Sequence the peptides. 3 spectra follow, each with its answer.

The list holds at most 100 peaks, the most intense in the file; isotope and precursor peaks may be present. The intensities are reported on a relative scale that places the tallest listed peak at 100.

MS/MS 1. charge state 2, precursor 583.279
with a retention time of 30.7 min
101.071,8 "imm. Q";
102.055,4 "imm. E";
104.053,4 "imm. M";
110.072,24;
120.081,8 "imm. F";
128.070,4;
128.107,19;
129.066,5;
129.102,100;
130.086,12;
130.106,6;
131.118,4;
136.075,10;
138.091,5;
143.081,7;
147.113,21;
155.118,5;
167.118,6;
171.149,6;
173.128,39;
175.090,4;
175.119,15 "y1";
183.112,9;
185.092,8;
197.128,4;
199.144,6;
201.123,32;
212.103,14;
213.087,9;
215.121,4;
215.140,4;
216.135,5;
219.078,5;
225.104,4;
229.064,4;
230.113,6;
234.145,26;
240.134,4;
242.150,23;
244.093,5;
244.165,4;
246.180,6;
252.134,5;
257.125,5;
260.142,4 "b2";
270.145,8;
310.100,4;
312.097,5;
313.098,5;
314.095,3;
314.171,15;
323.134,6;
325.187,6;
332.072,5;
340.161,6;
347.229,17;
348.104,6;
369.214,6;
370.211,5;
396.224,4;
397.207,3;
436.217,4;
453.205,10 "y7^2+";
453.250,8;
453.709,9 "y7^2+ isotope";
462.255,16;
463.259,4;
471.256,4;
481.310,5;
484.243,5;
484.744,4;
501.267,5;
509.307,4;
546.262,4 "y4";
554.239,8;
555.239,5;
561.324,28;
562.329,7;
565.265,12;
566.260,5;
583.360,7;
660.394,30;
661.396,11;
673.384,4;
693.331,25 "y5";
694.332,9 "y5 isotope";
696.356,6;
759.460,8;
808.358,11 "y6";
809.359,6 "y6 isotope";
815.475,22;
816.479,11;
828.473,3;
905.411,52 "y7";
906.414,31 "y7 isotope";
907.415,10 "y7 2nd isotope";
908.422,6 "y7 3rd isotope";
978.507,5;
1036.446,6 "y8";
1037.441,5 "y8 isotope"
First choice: KMPDFNQER with an M+1 precursor
Confidence in the match: very high
Mods: none
Backbone bonds with an ion: 6 of 8

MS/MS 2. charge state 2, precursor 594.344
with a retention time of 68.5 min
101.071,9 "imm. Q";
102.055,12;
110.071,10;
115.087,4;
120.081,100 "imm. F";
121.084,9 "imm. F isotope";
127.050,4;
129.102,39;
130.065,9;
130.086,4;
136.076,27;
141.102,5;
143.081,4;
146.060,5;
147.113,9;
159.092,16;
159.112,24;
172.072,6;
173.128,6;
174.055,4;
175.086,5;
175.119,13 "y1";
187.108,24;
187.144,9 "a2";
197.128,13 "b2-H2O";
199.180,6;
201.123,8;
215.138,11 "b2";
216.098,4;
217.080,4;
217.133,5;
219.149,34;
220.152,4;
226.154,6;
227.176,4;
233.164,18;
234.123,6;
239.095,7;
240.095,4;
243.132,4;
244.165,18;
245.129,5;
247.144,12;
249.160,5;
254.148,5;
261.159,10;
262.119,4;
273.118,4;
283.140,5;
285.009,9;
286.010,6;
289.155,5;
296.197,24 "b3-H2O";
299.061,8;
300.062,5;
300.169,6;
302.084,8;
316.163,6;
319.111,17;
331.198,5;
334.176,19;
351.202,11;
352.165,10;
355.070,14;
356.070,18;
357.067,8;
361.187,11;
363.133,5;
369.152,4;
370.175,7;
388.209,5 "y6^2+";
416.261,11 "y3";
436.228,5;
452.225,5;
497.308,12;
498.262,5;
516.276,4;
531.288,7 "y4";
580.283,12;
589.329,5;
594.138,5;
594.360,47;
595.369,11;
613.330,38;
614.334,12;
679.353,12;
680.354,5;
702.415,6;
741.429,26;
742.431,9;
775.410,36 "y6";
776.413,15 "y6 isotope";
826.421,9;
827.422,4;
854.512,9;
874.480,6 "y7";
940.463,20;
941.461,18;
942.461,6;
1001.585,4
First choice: LTVVPFN(deam)QLR
Confidence in the match: very high
Mods: deamidation on N7
Backbone bonds with an ion: 6 of 9

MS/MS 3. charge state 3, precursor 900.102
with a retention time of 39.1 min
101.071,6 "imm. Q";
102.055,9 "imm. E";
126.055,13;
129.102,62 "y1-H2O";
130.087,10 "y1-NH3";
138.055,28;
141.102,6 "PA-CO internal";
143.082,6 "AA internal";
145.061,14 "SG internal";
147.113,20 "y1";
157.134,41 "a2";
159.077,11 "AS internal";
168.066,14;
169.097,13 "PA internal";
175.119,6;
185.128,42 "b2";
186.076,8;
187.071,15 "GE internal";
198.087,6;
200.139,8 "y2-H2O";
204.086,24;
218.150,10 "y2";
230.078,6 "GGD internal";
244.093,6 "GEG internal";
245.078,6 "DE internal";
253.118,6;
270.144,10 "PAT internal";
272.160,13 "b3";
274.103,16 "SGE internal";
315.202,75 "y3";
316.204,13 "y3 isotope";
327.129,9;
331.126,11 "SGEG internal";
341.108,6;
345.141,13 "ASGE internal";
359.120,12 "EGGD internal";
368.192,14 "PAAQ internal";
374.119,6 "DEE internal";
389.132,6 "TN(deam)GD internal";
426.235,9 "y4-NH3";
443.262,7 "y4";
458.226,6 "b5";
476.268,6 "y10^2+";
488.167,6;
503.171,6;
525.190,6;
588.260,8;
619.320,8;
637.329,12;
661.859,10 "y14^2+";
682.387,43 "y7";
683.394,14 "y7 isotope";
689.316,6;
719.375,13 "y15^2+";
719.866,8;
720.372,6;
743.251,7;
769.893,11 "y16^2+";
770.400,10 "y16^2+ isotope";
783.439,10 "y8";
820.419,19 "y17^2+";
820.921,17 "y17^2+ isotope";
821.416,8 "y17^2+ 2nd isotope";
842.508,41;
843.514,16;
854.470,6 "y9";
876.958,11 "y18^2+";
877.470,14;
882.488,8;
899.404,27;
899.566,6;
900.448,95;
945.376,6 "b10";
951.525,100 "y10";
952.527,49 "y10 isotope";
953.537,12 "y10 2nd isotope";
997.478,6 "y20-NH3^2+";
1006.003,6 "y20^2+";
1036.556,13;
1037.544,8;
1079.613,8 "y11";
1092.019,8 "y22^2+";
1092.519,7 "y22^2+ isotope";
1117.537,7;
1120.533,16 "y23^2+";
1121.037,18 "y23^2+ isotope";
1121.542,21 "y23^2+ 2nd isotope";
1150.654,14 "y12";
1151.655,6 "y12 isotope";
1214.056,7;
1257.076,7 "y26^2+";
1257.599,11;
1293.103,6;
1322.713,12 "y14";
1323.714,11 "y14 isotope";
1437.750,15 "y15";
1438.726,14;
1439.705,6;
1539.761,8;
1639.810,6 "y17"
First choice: IASGEGGDEELTTN(deam)GDAKPATPAAQPAK with an M+1 precursor
Confidence in the match: high
Mods: deamidation on N14
Backbone bonds with an ion: 20 of 27

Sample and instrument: The origin of the sample is Drosophila melanogaster. Enzymatic digestion was performed using trypsin. These are HCD spectra acquired on Q Exactive.